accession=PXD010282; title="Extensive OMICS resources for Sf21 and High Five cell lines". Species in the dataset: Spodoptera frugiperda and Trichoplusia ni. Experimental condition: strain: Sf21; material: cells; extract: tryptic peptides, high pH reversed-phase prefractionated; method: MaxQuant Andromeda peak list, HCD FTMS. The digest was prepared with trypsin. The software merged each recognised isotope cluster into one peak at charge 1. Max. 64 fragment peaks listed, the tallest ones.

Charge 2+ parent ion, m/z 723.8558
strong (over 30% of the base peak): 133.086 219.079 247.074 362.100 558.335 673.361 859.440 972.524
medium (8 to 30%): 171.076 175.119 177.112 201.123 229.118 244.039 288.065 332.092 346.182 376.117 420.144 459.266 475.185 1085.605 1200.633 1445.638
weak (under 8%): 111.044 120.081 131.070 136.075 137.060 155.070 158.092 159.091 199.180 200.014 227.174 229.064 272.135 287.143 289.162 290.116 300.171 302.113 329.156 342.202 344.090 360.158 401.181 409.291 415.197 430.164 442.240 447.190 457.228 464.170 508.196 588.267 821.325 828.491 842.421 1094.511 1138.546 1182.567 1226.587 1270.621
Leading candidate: DMDLLWDVIGNR
Probability correct: 0.99
Modifications: none; Calculated mass: 1445.6973 Da; Matched intensity: 70%; Bond coverage: 10 of 11; Neutral mass: 1445.697 Da; Residues whose order the peaks leave open: D1-M2
Ion assignments: 175.119: y1 | 289.162: y2 | 346.182: y3 | 459.266: y4 | 558.335: y5 | 673.361: y6 | 859.440: y7 | 972.524: y8 | 1085.605: y9 | 1200.633: y10 | 247.074: b2 | 362.100: b3 | 475.185: b4 | 588.267: b5 | 158.092: y1-NH3 | 272.135: y2-NH3 | 329.156: y3-NH3 | 442.240: y4-NH3 | 842.421: y7-NH3 | 229.064: b2-H2O | 344.090: b3-H2O | 219.079: a2 | 447.190: a4 | 199.180: internal LL-CO | 201.123: internal DL-CO | 227.174: internal LL | 229.118: internal DL | 300.171: internal LW | 302.113: internal WD | 342.202: internal DLL | 360.158: internal MDL | 401.181: internal WDV | 415.197: internal LWD | 159.091: immonium W